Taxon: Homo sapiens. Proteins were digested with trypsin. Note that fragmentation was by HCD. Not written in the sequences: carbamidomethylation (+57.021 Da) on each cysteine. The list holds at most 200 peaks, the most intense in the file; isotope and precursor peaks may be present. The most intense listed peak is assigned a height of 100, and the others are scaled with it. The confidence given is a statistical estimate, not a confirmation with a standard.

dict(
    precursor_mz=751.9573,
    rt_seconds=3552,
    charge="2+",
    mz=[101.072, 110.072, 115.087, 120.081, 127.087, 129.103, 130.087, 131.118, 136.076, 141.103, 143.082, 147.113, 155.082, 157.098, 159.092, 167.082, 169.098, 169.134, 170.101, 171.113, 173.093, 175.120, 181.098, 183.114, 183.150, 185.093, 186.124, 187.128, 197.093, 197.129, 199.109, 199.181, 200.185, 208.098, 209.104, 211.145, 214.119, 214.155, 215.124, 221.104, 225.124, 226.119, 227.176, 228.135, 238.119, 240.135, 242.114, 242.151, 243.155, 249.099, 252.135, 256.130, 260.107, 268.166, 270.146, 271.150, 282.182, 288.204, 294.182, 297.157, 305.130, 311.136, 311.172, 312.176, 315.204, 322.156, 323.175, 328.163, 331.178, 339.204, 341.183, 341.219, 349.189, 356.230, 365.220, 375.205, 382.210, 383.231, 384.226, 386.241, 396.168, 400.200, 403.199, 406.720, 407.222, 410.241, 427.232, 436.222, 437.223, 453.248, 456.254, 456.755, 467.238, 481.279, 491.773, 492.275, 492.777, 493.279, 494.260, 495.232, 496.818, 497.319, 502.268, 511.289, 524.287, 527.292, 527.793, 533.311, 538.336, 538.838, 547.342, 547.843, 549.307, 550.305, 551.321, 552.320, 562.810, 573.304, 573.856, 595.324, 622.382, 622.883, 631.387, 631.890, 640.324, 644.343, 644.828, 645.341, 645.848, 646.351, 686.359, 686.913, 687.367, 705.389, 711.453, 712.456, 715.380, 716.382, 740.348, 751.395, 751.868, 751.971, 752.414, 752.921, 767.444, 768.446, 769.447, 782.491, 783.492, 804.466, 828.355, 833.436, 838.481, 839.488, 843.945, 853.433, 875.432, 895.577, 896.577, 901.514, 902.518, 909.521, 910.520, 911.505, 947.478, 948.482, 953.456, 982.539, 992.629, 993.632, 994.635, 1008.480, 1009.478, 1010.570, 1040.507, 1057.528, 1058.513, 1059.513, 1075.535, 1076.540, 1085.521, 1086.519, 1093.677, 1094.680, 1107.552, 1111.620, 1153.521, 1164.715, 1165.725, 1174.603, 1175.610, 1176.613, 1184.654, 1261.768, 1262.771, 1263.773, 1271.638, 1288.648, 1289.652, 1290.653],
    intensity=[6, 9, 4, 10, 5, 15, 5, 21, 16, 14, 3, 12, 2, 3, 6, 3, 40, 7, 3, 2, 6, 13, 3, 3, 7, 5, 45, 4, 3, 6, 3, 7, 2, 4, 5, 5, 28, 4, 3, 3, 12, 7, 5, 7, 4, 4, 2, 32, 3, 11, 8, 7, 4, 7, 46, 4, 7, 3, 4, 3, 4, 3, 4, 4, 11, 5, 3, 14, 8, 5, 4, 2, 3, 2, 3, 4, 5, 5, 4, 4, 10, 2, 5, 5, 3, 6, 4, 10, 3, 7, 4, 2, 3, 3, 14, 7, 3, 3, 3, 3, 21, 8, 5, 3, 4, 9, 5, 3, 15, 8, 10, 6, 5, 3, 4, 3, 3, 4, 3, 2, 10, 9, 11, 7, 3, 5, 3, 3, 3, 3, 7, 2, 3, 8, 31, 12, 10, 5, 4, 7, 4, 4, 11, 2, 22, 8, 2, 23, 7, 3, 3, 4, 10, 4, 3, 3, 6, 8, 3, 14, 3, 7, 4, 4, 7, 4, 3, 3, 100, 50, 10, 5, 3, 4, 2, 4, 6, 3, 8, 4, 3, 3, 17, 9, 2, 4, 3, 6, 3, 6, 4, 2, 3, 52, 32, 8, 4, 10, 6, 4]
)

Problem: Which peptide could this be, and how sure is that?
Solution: LQPATPIAPQVVIR (99%)

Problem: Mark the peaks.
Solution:
immonium Q 101.072
y(1) 175.120
a(2) 214.155
b(2)-NH3 225.124
b(2) 242.151
b(2) M+1 243.155
int PAT-H2O 252.135
int PAT 270.146
int PAT M+1 271.150
int PIA 282.182
y(2) 288.204
int QPA 297.157
b(3) 339.204
int ATPI 383.231
b(4) 410.241
b(5)-NH3 494.260
y(9)++ 496.818
y(9)++ M+1 497.319
b(5) 511.289
y(10)-H2O++ 538.336
y(10)-H2O++ M+1 538.838
y(10)++ 547.342
y(10)++ M+1 547.843
int PATPIA 551.321
int PATPIA M+1 552.320
y(11)-H2O++ 573.856
y(12)-H2O++ 622.382
y(12)-H2O++ M+1 622.883
y(12)++ 631.387
y(12)++ M+1 631.890
y(6) 711.453
y(6) M+1 712.456
y(7) 782.491
y(7) M+1 783.492
y(8) 895.577
y(8) M+1 896.577
y(9) 992.629
y(9) M+1 993.632
y(9) M+2 994.635
y(10) 1093.677
y(10) M+1 1094.680
y(11) 1164.715
y(11) M+1 1165.725
y(12) 1261.768
y(12) M+1 1262.771
y(12) M+2 1263.773